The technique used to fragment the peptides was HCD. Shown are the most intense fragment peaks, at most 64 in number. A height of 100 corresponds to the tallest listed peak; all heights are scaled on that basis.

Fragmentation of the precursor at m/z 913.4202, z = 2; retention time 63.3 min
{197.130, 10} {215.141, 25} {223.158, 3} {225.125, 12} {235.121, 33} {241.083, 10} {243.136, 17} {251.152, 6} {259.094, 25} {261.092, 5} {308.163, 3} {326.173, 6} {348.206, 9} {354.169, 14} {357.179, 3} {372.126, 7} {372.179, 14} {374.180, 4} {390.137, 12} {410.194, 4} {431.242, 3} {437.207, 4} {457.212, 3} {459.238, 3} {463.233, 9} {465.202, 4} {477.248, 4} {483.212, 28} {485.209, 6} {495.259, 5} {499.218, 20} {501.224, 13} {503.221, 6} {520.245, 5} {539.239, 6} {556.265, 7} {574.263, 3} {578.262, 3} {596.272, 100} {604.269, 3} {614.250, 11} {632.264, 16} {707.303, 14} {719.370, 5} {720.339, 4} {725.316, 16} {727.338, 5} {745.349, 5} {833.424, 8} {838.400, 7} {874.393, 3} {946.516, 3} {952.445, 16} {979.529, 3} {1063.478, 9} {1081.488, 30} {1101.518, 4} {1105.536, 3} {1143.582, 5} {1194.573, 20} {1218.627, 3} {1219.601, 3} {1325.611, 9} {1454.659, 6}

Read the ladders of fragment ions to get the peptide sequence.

The neutral mass is 1824.826 Da for the 2+ precursor at m/z 913.4202.

In the y series, reading runs from the C-terminus and begins at water plus a proton (19.018):
y 499.218: +480.200 = unidentified residues
y 596.272: +97.054 = P
y 725.316: +129.044 = E
y 838.400: +113.084 = L/I
y 952.445: +114.045 = N
y 1081.488: +129.043 = E
y 1194.573: +113.085 = L/I
y 1325.611: +131.038 = M
y 1454.659: +129.048 = E
Step from the last y ion to MH+: 371.17 = unidentified residues

Here is the b series, read from the N-terminus and starting from a proton (1.007):
b2 243.136: +242.129 = a gap (could be E + L/I, or K + N, in either order)
b3 372.179: +129.043 = E
b4 501.224: +129.045 = E
b5 632.264: +131.040 = M
b6 745.349: +113.085 = L/I
b7 874.393: +129.044 = E
b9 1101.518: +227.125 = a gap (could be A + R, or L/I + N, or Q + V, in either order)

These steps get as far as {242.129}EEMLENLEP{480.200}, leaving the gaps open. L is written for L/I.

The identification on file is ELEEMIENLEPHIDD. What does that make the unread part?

242.129 = EL (calculated 242.127)
480.200 = HIDD (calculated 480.197)
The whole peptide comes to 1824.809 Da, against 1824.826 measured.

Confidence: 99%
Labelled peaks: 499.218 is y4, 596.272 is y5, 725.316 is y6, 838.400 is y7, 952.445 is y8, 1081.488 is y9, 1194.573 is y10, 1325.611 is y11, 1454.659 is y12, 243.136 is b2, 372.179 is b3, 501.224 is b4, 632.264 is b5, 745.349 is b6, 874.393 is b7, 1101.518 is b9, 578.262 is y5-H2O, 707.303 is y6-H2O, 1063.478 is y9-H2O, 225.125 is b2-H2O, 354.169 is b3-H2O, 483.212 is b4-H2O, 614.250 is b5-H2O, 727.338 is b6-H2O, 215.141 is a2, 604.269 is a5, 223.158 is HI-CO internal, 235.121 is PH internal, 241.083 is EE-H2O internal, 251.152 is HI internal, 259.094 is EE internal, 261.092 is EM internal, 348.206 is PHI internal, 357.179 is IEN internal, 372.126 is EEM-H2O internal, 374.180 is EMI internal, 390.137 is EEM internal, 463.233 is PHID internal, 477.248 is LEPH internal, 503.221 is LEEM internal